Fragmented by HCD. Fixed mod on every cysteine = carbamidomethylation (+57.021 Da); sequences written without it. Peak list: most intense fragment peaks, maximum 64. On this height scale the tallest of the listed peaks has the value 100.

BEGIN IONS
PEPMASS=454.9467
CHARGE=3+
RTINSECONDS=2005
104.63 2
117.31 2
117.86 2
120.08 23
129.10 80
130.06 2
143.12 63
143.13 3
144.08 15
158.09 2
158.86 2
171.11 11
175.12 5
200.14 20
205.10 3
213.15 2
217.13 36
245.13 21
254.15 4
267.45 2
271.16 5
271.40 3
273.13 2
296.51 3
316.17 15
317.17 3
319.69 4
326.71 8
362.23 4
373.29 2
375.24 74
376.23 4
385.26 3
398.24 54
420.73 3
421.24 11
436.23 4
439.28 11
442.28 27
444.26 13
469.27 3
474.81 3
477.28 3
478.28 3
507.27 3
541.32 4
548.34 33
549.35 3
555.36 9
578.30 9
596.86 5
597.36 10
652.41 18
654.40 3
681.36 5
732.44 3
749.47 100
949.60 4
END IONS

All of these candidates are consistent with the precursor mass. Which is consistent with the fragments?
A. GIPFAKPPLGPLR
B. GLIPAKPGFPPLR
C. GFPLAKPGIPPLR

The answer is A, GIPFAKPPLGPLR. Matches among the b and y ions: 13 for A, 4 for B and 9 for C.

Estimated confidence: 99%
Annotated peaks:
- 749.47: y7
- 375.24: y7 2+
- 143.12: a2
- 398.24: y11 3+
- 217.13: internal-PF-CO
- 548.34: y10 2+
- 442.28: y4
- 120.08: imm(F)
- 245.13: internal-PF
- 200.14: internal-AK
- 652.41: y6
- 316.17: internal-PFA
- 444.26: internal-PFAK
- 439.28: y8 2+
- 171.11: b2
- 555.36: y5
- 326.71: y6 2+
- 596.86: y11 2+
- 175.12: y1
- 541.32: internal-PFAKP
- 732.44: y7-NH3
- 474.81: y9 2+
- 385.26: y3
- 158.09: y1-NH3